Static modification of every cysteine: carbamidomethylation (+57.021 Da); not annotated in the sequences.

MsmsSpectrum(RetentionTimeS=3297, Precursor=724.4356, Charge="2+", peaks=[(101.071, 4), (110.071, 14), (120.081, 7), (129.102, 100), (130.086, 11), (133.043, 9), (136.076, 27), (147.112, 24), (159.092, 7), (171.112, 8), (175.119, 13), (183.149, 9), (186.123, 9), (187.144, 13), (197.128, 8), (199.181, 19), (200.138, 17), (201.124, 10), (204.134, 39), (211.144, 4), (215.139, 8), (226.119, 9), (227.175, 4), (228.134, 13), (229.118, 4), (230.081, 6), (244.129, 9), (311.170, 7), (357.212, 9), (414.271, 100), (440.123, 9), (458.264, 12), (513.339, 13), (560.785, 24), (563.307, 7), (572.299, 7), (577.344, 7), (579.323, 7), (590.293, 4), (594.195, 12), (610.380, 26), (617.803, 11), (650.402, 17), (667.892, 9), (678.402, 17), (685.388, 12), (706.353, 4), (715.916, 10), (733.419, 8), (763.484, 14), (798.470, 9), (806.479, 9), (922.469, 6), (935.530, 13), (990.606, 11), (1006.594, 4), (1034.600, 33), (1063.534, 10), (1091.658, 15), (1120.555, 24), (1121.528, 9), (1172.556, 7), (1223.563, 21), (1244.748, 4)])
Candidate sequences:
1) LDKTNIIHVPIGK: high
Modified residues: none | Molecular formula: C66H114N18O18 | Precursor mass error: +0.6 ppm | Share of listed intensity explained: 66% | Cleavages seen: 11 of 12 | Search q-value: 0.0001 | Order not fixed by the main ion series: P10-I11
Assigned peaks: 414.271 = y4 | 129.102 = y1-H2O | 204.134 = y2 | 1034.600 = b9 | 610.380 = y11^2+ | 147.112 = y1 | 199.181 = int II-CO | 200.138 = int NI-CO | 650.402 = y6 | 1091.658 = y10 | 763.484 = y7 | 110.071 = imm H | 228.134 = int NI | 935.530 = b8 | 513.339 = y5 | 458.264 = b4 | 685.388 = b6 | 130.086 = y1-NH3 | 990.606 = y9 | 715.916 = precursor-NH3^2+ | 201.124 = a2 | 186.123 = y2-H2O | 798.470 = b7 | 667.892 = y12^2+ | 183.149 = int PI-CO | 357.212 = b3 | 244.129 = int DK | 171.112 = int IG | 197.128 = int VP | 572.299 = b5 | 229.118 = b2 | 1244.748 = b11 | 211.144 = int PI | 227.175 = int II

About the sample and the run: For digestion, trypsin was used.